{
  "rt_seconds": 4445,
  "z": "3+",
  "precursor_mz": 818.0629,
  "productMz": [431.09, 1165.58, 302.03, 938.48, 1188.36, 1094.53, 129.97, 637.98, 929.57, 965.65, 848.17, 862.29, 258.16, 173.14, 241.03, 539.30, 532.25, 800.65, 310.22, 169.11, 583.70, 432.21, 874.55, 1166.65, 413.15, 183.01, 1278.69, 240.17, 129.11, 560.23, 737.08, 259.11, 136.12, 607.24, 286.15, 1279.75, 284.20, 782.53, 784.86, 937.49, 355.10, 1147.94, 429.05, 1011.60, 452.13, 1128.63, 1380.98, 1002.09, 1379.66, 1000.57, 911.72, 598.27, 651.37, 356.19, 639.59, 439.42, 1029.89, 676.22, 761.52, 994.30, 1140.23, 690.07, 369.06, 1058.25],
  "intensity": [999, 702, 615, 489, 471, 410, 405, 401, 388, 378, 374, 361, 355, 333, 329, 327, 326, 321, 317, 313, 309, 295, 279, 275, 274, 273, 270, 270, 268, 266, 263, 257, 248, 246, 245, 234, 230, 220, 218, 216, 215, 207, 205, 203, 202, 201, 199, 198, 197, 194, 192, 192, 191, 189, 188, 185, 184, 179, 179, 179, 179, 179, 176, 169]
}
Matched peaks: 310.22 = y2 +YK; 539.30 = y4 +TK; 965.65 = y8; 1094.53 = y9 +E; 1165.58 = y10 +A; 583.70 = y10(2+); 1278.69 = y11 +I; 1379.66 = y12 +T; 1011.60 = y17(2+); 129.97 = b1 +[+42.0106]-S; 302.03 = b3 +GD; 431.09 = b4 +E; 560.23 = b5 +E; 129.11 = y1-18; 413.15 = b4-18; 136.12 = Imm-Y; 432.21 = b4 M+1; 1166.65 = y10 M+1; 1279.75 = y11 M+1
ID: [+42.0106]-SGDEEQQEQTIAEDLVVTKYK
Probability correct: 99%
Chemical formula: C104H166N26O42
Error: +0.6 ppm
Backbone bonds with an ion: 11 of 20

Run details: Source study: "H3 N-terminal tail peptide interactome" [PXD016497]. The origin of the sample is Xenopus laevis. Sample details: material: egg extract; extract: biotinylated H3.3 N-terminal tail peptide pull-down, streptavidin beads. Digestion of the proteins employed trypsin. Spectra from Orbitrap Fusion, fragmentation method HCD. Expect fragment mass errors of up to 0.5 m/z.